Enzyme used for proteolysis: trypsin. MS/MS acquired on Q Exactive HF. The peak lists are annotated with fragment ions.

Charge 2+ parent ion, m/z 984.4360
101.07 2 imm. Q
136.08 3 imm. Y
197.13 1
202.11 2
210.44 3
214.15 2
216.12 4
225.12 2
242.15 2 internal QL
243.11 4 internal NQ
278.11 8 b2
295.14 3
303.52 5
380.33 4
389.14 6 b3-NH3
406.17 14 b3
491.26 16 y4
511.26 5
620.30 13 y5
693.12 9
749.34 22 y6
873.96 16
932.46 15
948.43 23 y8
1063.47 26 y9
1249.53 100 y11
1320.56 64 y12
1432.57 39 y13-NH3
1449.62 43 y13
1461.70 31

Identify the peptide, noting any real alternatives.
YNQLEAGEDAQEETGWK
Probability correct: 99%
Other candidates: none